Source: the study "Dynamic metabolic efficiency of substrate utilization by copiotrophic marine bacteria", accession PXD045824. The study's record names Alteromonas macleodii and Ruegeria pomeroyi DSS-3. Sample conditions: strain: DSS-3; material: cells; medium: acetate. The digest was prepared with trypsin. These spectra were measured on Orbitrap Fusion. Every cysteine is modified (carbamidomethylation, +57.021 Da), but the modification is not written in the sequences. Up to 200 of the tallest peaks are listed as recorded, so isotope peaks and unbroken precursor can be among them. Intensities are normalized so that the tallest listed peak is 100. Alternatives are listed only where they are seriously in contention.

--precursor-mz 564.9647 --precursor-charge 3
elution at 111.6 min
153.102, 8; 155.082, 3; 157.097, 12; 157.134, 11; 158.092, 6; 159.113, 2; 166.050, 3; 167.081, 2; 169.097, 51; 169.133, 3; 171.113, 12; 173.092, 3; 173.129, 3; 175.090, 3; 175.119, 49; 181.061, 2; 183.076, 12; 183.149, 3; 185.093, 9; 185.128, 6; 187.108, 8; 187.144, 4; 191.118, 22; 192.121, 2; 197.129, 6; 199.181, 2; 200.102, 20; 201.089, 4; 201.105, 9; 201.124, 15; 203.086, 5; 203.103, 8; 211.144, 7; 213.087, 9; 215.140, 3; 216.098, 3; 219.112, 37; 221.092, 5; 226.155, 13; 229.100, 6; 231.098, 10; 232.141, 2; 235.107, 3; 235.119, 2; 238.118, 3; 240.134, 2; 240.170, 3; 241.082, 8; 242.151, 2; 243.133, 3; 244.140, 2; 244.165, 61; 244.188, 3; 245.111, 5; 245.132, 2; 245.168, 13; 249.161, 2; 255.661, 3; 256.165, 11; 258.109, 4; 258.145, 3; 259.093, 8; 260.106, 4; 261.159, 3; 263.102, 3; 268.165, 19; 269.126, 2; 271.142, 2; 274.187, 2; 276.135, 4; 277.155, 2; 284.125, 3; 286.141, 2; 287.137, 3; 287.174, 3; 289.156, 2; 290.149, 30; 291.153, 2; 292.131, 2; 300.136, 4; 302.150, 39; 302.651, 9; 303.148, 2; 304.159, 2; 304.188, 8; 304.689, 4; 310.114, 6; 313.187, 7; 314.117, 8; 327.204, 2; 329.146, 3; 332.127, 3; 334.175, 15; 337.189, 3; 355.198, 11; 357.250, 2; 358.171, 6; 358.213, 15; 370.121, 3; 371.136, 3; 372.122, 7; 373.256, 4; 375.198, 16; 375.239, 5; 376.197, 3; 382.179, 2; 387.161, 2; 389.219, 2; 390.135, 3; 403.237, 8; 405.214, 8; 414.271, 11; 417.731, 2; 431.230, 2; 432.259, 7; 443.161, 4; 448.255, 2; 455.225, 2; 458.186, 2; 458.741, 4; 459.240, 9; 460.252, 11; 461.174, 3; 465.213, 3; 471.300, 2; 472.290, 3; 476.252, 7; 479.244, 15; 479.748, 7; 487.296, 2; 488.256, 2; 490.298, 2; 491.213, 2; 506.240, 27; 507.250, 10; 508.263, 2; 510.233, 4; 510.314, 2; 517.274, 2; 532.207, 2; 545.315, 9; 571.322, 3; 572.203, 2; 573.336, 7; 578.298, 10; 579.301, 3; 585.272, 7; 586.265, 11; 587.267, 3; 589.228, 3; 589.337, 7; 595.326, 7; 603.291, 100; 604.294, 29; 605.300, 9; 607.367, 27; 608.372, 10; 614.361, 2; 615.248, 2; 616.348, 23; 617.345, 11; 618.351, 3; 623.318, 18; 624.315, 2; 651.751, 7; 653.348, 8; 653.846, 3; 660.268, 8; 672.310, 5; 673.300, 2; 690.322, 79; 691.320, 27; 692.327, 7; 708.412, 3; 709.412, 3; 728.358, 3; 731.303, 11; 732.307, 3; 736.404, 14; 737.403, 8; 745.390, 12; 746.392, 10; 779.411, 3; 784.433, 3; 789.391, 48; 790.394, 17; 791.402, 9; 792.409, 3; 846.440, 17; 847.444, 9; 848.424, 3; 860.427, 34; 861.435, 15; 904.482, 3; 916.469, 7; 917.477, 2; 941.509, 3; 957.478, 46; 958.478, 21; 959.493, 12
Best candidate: FAALYGLPAVSPMAER
Chance of being right: 99%
Modified residues: none
Molecular formula: C78H121N19O21S
Calculated mass: 1691.8705 Da
Explained intensity: 60%
Protein's organism: Ruegeria pomeroyi
Peaks accounted for: 175.119 y(1), 304.159 y(2), 375.198 y(3), 506.240 y(4), 603.291 y(5), 302.150 y(5)(2+), 690.322 y(6), 789.391 y(7), 860.427 y(8), 957.478 y(9), 479.244 y(9)(2+), 219.112 b(2), 290.149 b(3), 403.237 b(4), 623.318 b(6), 736.404 b(7), 158.092 y(1)-17, 287.137 y(2)-17, 358.171 y(3)-17, 245.111 y(4)-17(2+), 586.265 y(5)-17, 672.310 y(6)-18, 673.300 y(6)-17, 191.118 a(2), 375.239 a(4), 595.326 a(6), 708.412 a(7), 157.097 int(SP-28), 157.134 int(AL-28), 159.113 int(VS-28), 167.081 int(SP-18), 169.097 int(PA), 171.113 int(GL), 173.092 int(AE-28), 175.090 int(MA-28), 183.076 int(AE-18), 183.149 int(LP-28), 185.093 int(SP), 185.128 int(AL), 187.108 int(VS), 201.089 int(AE), 201.105 int(PM-28), 203.086 int(MA), 211.144 int(LP), 221.092 int(YG), 229.100 int(PM), 240.134 int(AVS-18), 249.161 int(LY-28), 256.165 int(AAL), 258.145 int(AVS), 268.165 int(GLP), 277.155 int(LY), 300.136 int(PMA), 314.117 int(MAE-18), 332.127 int(MAE), 334.175 int(LYG), 355.198 int(PAVS), 405.214 int(ALYG), 431.230 int(YGLP), 192.121 a(2) iso1, 291.153 b(3) iso1, 302.651 y(5)(2+) iso1, 479.748 y(9)(2+) iso1, 587.267 y(5)-17 iso1, 604.294 y(5) iso1, 605.300 y(5) iso2, 691.320 y(6) iso1, 692.327 y(6) iso2, 709.412 a(7) iso1, 737.403 b(7) iso1, 790.394 y(7) iso1, 791.402 y(7) iso2, 792.409 y(7) iso3, 861.435 y(8) iso1, 958.478 y(9) iso1
Probably co-isolated: AQEEMAALTEAMGLPK, charge 3, m/z 563.94; its peaks: 200.102 b(2), 244.165 y(2), 329.146 b(3), 357.250 y(3), 414.271 y(4), 458.186 b(4), 589.228 b(5), 616.348 y(6), 660.268 b(6), 731.303 b(7), 745.390 y(7), 846.440 y(8)